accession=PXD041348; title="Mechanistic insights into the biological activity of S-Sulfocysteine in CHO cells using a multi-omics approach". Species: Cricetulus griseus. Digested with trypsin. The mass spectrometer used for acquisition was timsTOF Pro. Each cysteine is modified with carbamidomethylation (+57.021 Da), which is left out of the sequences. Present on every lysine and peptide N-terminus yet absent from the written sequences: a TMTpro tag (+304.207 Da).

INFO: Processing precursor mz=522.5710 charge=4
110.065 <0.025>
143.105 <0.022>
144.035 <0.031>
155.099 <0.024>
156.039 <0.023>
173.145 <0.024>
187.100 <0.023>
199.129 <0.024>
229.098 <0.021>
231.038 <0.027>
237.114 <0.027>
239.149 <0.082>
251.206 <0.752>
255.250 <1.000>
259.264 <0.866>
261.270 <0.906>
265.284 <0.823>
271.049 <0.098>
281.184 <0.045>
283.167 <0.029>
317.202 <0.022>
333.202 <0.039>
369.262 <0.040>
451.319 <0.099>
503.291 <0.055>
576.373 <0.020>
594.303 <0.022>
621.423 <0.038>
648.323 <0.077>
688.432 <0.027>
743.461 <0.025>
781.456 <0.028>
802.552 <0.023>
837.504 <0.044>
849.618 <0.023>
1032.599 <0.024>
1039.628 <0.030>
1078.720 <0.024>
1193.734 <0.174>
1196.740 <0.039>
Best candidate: KILDDICVAK, probability 0.90
Molecular formula: C75[13C]21H166N16[15N]6O25S
Monoisotopic mass: 2086.2642 Da
Mass error: -4.4 ppm
Share of listed intensity explained: 7%
Backbone bonds with an ion: 6 of 9
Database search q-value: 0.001
Protein: Lysine--tRNA ligase (KARS1, P37879)
Organism: Cricetulus griseus
Stretches of unproven order: I2-D4, V8-A9
Assigned peaks:
mz,ion
1193.73,b5
451.32,y1
369.26,b1++
621.42,y3
781.46,y4
1078.72,b4